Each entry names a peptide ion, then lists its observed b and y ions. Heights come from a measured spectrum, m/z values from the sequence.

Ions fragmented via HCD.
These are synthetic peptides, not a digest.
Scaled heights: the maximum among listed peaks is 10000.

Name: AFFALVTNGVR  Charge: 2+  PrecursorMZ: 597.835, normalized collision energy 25
(175.12,652) [y1] (219.11,5405) [b2] (274.19,216) [y2] (323.19,24) [y6^2] (331.21,710) [y3] (366.18,4734) [b3]
(379.73,493) [y7^2] (415.25,72) [y8^2] (437.22,3911) [b4] (445.25,1704) [y4] (488.78,1996) [y9^2] (546.30,7334) [y5]
(550.30,2532) [b5] (562.32,134) [y10^2] (645.37,10000) [y6] (649.37,1028) [b6] (750.42,217) [b7] (758.45,6865) [y7]
(829.49,5483) [y8] (864.46,28) [b8] (921.48,113) [b9] (976.56,3796) [y9] (1020.55,38) [b10]

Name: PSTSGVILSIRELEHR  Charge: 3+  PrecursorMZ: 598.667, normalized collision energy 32
(175.12,1569) [y1] (185.09,991) [b2] (286.14,185) [b3] (312.18,1812) [y2] (520.29,261) [y8^2] (554.30,409) [y4]
(576.83,618) [y9^2] (633.37,1023) [y10^2] (682.90,829) [y11^2] (711.41,2163) [y12^2] (754.93,4150) [y13^2] (755.43,2299) [b8]
(805.45,6274) [y14^2] (810.44,320) [b15^2] (839.45,183) [y6] (848.97,10000) [y15^2]

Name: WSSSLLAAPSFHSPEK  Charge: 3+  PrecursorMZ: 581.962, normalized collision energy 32
(147.11,2094) [y1] (274.12,973) [b2] (276.16,247) [y2] (373.21,1472) [y3] (460.24,1547) [y4] (464.73,6626) [y8^2]
(500.25,1718) [y9^2] (535.77,1139) [y10^2] (561.27,277) [b5] (592.31,997) [y11^2] (597.30,1317) [y5] (648.85,379) [y12^2]
(674.35,670) [b6] (735.88,284) [y14^2] (744.37,712) [y6] (779.40,357) [y15^2] (831.40,1562) [y7] (928.45,10000) [y8]
(999.49,3328) [y9] (1000.51,1215) [b10] (1070.53,3547) [y10] (1183.61,1071) [y11]

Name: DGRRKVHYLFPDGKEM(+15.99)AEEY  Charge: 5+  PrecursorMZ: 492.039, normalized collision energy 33
(173.06,99) [b2] (182.08,10000) [y1] (243.13,112) [b4^2] (329.16,103) [b3] (338.19,802) [b8^3] (375.88,3909) [b9^3]
(424.90,4392) [b10^3] (425.24,3982) [b7^2] (457.25,268) [b11^3] (495.60,198) [b12^3] (506.78,1531) [b8^2] (557.30,195) [b14^3]
(563.32,6011) [b9^2] (600.32,548) [b15^3] (636.85,5610) [b10^2] (649.33,415) [b16^3] (673.01,543) [b17^3] (685.38,308) [b11^2]
(716.02,318) [b18^3] (742.89,1132) [b12^2] (771.40,601) [b13^2] (835.45,274) [b14^2] (899.97,196) [b15^2]

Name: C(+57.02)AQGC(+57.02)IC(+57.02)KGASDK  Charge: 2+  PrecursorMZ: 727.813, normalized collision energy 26
(147.11,1470) [y1] (232.08,4248) [b2] (262.14,1165) [y2] (349.17,3118) [y3] (360.13,5312) [b3] (417.16,1289) [b4]
(420.21,710) [y4] (477.23,3796) [y5] (548.25,737) [y10^2] (553.73,787) [b10^2] (577.19,1000) [b5] (605.33,1761) [y6]
(612.28,6821) [y11^2] (647.80,3030) [y12^2] (654.76,1586) [b12^2] (690.27,1093) [b6] (765.36,4236) [y7] (850.30,640) [b7]
(878.44,2666) [y8] (978.40,1202) [b8] (1038.47,1600) [y9] (1095.49,10000) [y10] (1106.45,3777) [b10] (1193.49,1171) [b11]
(1223.55,3770) [y11] (1308.51,2727) [b12]

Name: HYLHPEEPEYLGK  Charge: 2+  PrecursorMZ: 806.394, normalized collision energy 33
(147.11,1564) [y1] (204.13,6963) [y2] (301.13,10000) [b2] (317.22,3286) [y3] (414.21,5991) [b3] (453.71,946) [b7^2]
(480.28,2366) [y4] (502.24,634) [b8^2] (531.26,202) [y9^2] (551.27,5386) [b4] (566.76,3738) [b9^2] (599.79,701) [y10^2]
(609.32,240) [y5] (648.29,2322) [b10^2] (704.83,259) [b11^2] (706.38,4548) [y6] (733.34,269) [b12^2] (737.86,643) [y12^2]
(777.37,735) [b6] (835.42,1066) [y7] (906.41,2717) [b7] (964.46,634) [y8] (1061.52,9243) [y9] (1132.51,2065) [b9]
(1198.57,2017) [y10] (1295.57,1724) [b10] (1311.66,1793) [y11] (1408.65,864) [b11] (1465.67,404) [b12] (1474.72,315) [y12]

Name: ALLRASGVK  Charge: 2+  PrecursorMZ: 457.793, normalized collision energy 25
(147.11,6821) [y1] (185.13,1091) [b2] (246.18,490) [y2] (303.20,376) [y3] (335.21,90) [b7^2] (365.73,801) [y7^2]
(390.23,246) [y4] (422.27,1055) [y8^2] (454.31,327) [b4] (461.27,308) [y5] (525.35,257) [b5] (612.38,627) [b6]
(617.37,538) [y6] (669.40,3135) [b7] (730.46,1824) [y7] (768.47,10000) [b8] (843.54,98) [y8]

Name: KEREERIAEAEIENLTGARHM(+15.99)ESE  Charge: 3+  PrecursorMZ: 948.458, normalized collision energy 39
(148.06,968) [y1] (235.09,1569) [y2] (414.25,1786) [b3] (414.72,4868) [b6^2] (471.26,380) [b7^2] (506.78,1172) [b8^2]
(543.29,2145) [b4] (571.30,5205) [b9^2] (606.82,1766) [b10^2] (671.34,10000) [b11^2] (672.33,2159) [b5] (727.88,1595) [b12^2]
(792.40,4812) [b13^2] (849.43,5781) [b14^2] (905.97,1033) [b15^2] (956.49,511) [b16^2] (985.00,756) [b17^2] (1020.52,1776) [b18^2]
(1033.44,496) [y9]

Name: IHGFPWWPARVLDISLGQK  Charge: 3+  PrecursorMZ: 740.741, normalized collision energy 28
(147.11,382) [y1] (251.15,4487) [b2] (275.17,73) [y2] (308.17,1042) [b3] (332.19,354) [y3] (455.24,1580) [b4]
(532.31,248) [y5] (645.39,894) [y6] (648.89,470) [y12^2] (738.37,113) [b6] (741.92,274) [y13^2] (788.41,510) [b13^2]
(834.96,149) [y14^2] (844.96,145) [b14^2] (883.49,5742) [y15^2] (888.47,467) [b15^2] (924.45,263) [b7] (957.03,1155) [y16^2]
(973.53,138) [b17^2] (985.54,10000) [y17^2] (1296.76,226) [y12]

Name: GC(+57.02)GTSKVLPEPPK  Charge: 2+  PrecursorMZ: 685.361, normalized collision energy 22
(147.11,297) [y1] (218.06,670) [b2] (244.17,1133) [y2] (341.22,10000) [y3] (376.13,635) [b4] (463.16,356) [b5]
(548.32,505) [y10^2] (563.78,493) [b11^2] (567.31,2426) [y5] (576.83,1031) [y11^2] (591.26,531) [b6] (612.31,214) [b12^2]
(656.85,645) [y12^2] (680.40,1862) [y6] (690.32,1505) [b7] (779.47,1174) [y7] (803.41,3169) [b8] (900.46,331) [b9]
(907.56,553) [y8] (994.59,841) [y9] (1029.50,6914) [b10] (1126.56,600) [b11] (1152.66,656) [y11]